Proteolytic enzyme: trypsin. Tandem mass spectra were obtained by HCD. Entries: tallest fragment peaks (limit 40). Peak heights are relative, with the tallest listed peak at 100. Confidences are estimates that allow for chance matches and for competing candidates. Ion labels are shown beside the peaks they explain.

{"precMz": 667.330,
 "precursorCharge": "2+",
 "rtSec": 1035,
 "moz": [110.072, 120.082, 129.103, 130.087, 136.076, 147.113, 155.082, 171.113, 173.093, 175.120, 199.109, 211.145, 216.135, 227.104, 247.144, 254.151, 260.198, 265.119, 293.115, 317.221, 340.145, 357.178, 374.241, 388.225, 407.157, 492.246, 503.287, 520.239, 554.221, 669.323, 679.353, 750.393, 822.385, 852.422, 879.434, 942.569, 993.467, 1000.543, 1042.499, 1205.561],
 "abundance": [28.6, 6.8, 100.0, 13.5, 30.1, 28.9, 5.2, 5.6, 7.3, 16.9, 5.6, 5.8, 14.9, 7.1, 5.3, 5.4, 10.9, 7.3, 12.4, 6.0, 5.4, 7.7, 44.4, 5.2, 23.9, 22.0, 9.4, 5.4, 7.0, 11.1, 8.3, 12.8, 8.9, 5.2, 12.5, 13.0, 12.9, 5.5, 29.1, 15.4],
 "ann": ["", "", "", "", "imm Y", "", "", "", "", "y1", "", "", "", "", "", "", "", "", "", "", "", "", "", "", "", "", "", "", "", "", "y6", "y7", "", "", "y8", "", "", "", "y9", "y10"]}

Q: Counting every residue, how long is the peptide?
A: The peptide has 11 residues.

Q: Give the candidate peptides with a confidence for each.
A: KYYEAGYNAVR (very strong, 99%)

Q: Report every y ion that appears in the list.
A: y1, y6, y7, y8, y9 and y10.

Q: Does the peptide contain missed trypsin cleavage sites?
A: The sequence shows 1: after K1.

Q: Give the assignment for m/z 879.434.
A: The peak at m/z 879.434 belongs to y8, i.e. the last 8 residues (EAGYNAVR), charge 1+.